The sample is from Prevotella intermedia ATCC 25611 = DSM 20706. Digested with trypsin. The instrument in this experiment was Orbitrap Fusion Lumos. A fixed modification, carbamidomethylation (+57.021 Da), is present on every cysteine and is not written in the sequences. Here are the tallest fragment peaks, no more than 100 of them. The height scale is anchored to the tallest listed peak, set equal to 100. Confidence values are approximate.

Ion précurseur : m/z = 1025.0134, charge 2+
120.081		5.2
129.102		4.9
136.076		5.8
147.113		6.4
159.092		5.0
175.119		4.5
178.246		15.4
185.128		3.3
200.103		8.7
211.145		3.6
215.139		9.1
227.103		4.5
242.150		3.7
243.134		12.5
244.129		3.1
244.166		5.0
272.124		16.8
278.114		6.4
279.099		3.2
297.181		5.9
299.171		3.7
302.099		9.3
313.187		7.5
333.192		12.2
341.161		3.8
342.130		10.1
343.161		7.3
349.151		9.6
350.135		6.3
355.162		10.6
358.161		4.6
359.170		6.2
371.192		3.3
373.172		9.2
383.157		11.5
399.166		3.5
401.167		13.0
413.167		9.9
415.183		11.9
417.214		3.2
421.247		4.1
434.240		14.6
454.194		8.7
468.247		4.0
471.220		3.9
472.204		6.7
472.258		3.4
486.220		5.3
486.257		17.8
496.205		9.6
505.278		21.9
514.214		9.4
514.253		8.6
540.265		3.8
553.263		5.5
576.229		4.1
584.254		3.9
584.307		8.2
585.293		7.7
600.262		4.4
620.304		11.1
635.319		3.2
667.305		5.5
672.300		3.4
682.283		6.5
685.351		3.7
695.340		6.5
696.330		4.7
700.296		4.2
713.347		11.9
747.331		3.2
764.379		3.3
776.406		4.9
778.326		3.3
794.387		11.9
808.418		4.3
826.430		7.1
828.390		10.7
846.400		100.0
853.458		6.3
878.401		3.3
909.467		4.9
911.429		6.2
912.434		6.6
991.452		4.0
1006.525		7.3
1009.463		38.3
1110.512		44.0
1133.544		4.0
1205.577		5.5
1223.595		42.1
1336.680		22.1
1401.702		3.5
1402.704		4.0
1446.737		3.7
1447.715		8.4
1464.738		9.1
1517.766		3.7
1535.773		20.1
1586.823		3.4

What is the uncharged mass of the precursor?
Result 2048.012 Da; calc: (m/z − 1.00728) × 2.

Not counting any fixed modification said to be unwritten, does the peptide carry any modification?
Yes - deamidation on N3.

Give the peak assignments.
ion	m/z
y1	147.113
y2	333.192
y3	434.240
y4	505.278
y5	620.304
y7	846.400
y8	1009.463
y9	1110.512
y10	1223.595
y11	1336.680
y12	1464.738
y13	1535.773
b2	243.134
b3	358.161
b4	415.183
b5	514.253
b6	585.293
b7	713.347
b8	826.430
y1-H2O	129.102
y3-NH3	417.214
y7-H2O	828.390
y8-H2O	991.452
y10-H2O	1205.577
y12-H2O	1446.737
y12-NH3	1447.715
y13-H2O	1517.766
b7-H2O	695.340
b8-H2O	808.418
a2	215.139
a5	486.257
a7	685.351
int. AQ	200.103
int. PE	227.103
int. QL	242.150
int. N[Deamidated]GV	272.124
int. VAQ	299.171
int. EN[Deamidated]G	302.099
int. AQL	313.187
int. ATW-H2O	341.161
int. PED	342.130
int. N[Deamidated]GVA	343.161
int. ATW	359.170
int. EN[Deamidated]GV	401.167
int. PEDA	413.167
int. PEDAT	514.214
int. PEDATW	700.296
Y immonium	136.076
W immonium	159.092

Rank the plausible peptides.
IEN[Deamidated]GVAQLLTYPEDATWK [99%]

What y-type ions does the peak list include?
y1, y2, y3, y4, y5, y7, y8, y9, y10, y11, y12 and y13.

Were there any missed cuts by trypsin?
Count: 0.